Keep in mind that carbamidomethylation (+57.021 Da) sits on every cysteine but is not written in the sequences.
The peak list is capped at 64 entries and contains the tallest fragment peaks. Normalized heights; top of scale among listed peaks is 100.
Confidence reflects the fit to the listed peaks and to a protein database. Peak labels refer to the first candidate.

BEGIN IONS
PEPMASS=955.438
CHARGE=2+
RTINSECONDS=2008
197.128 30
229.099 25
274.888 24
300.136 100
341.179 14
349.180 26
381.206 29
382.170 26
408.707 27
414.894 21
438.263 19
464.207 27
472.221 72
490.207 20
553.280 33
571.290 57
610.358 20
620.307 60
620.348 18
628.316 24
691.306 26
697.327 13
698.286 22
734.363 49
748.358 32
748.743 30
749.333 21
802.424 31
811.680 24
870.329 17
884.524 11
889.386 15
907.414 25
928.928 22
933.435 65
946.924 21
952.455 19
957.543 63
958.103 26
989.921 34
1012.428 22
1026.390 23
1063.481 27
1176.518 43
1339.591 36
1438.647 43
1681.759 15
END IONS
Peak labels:
| m/z | ion |
|---|---|
| 300.136 | b3 |
| 472.221 | b5 |
| 933.435 | y9 |
| 620.307 | y6 |
| 571.290 | b6 |
| 734.363 | b7 |
| 1438.647 | y13 |
| 1176.518 | y11 |
| 1339.591 | y12 |
| 553.280 | b6-18 |
| 748.358 | y7 |
| 464.207 | y4 |
| 349.180 | y3 |
| 229.099 | b2 |
| 946.924 | p-17^2+ |
| 1681.759 | y16 |
Peptide candidates:
1. PMATAVYNEGQQGVDSSR: confident
Modified residues: none
Formula: C78H124N24O30S
Theoretical neutral mass: 1908.8636 Da
Explained intensity: 49%
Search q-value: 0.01
Neutral mass: 1908.861 Da

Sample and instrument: Biological source: Arabidopsis thaliana. Recorded for this sample: material: cultured cells; extract: IgG affinity purification of GS-tagged protein, in-gel tryptic digest. Digested with trypsin. The mass spectrometer used for acquisition was maXis.